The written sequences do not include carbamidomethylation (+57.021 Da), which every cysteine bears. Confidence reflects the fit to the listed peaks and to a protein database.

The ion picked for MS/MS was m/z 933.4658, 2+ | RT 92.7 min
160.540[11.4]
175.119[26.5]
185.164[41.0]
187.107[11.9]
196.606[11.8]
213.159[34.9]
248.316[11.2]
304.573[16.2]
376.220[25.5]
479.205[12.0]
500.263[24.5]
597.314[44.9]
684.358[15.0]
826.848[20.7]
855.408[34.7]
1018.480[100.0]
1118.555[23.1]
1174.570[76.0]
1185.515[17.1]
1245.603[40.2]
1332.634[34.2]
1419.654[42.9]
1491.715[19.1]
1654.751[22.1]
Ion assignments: y_1 175.119, y_4 500.263, y_5 597.314, y_6 684.358, y_8 855.408, y_9 1018.480, y_11 1174.570, y_12 1245.603, y_13 1332.634, y_14 1419.654, b_2 213.159, b_3 376.220, a_2 185.164
Sequence: VIYASSAGVYGNSPPPMR 99%
Modifications: none; Chemical formula: C83H128N22O25S; Matched intensity: 75%; Neutral mass: 1864.917 Da; Stretches of unproven order: V1-I2, G8-V9, G11-N12, P15-M17

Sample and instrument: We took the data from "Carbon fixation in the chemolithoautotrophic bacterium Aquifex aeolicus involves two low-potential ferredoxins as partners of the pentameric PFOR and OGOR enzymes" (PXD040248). Biological source: Aquifex aeolicus. Cells lysed, total soluble and membrane proteins solubilised in 5% SDS, trypsin digested on S-Trap micro columns; nano-LC C18 (EASY-spray) on Q Exactive Plus, top-10 data-dependent acquisition, Proteome Discoverer/Sequest search. The enzyme used for digestion was trypsin. The fragmentation method was HCD.